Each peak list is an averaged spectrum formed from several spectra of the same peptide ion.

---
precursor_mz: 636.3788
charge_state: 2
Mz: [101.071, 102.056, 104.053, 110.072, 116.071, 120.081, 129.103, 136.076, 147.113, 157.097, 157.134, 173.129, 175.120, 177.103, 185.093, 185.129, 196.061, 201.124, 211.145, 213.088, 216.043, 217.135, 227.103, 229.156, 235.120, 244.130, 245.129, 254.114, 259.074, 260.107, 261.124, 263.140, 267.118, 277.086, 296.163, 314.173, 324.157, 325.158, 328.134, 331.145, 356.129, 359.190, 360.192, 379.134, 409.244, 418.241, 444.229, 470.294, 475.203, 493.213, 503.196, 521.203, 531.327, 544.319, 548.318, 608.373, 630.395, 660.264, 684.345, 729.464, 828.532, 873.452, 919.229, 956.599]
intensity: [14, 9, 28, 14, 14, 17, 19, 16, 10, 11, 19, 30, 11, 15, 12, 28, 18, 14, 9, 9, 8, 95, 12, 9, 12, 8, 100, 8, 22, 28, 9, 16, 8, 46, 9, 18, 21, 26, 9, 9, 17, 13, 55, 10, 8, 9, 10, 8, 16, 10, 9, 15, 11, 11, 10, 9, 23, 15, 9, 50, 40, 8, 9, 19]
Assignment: LAMQVVVLRDK
Conf.: 0.99
Modified residues: none; Calculated mass: 1270.7431 Da; Matched intensity: 26%; Bond coverage: 8 of 10; Taxon: Escherichia coli
Peak assignments:
101.071 imm(Q)
104.053 imm(M)
129.103 y1-H2O
147.113 y1
157.134 a2
185.129 b2
244.130 y2-H2O
331.145 internal-AMQ
418.241 y3
444.229 b4
531.327 y4
544.319 y9^2
630.395 y5
729.464 y6
828.532 y7
956.599 y8

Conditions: Sample origin: Escherichia coli. The technique used to fragment the peptides was HCD.